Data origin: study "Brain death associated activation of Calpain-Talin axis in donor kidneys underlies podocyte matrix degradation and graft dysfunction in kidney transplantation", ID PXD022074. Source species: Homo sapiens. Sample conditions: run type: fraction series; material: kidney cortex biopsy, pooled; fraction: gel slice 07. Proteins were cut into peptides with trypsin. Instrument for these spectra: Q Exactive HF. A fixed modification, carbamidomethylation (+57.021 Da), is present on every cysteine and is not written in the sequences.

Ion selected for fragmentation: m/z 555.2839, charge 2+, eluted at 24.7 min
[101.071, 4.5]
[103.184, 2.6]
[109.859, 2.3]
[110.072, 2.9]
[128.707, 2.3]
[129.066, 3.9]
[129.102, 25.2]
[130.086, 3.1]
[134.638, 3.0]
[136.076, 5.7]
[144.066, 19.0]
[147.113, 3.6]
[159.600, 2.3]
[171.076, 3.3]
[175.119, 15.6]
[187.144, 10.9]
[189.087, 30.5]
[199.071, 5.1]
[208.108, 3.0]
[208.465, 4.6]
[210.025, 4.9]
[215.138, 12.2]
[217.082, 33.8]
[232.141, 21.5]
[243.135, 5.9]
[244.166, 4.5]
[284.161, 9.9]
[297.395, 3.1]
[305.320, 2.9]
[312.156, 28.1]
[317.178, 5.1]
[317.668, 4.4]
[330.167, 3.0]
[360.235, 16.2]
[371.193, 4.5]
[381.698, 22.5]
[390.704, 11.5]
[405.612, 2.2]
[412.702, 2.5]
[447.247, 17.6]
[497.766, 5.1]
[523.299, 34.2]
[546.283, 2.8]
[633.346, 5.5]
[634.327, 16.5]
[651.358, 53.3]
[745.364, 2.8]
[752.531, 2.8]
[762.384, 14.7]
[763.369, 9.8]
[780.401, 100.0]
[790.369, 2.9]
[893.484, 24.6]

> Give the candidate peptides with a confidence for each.
DTIEQYKGR [99%]

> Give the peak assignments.
175.119 -> y1+; 232.141 -> y2+; 360.235 -> y3+; 523.299 -> y4+; 651.358 -> y5+; 780.401 -> y6+; 390.704 -> y6++; 893.484 -> y7+; 447.247 -> y7++; 497.766 -> y8++; 217.082 -> b2+; 330.167 -> b3+; 634.327 -> y5-NH3+; 317.668 -> y5-NH3++; 762.384 -> y6-H2O+; 763.369 -> y6-NH3+; 381.698 -> y6-H2O++; 199.071 -> b2-H2O+; 312.156 -> b3-H2O+; 189.087 -> a2+; 546.283 -> precursor-H2O++; 187.144 -> internal TI-CO; 215.138 -> internal TI; 243.135 -> internal IE; 371.193 -> internal IEQ; 101.071 -> imm Q; 136.076 -> imm Y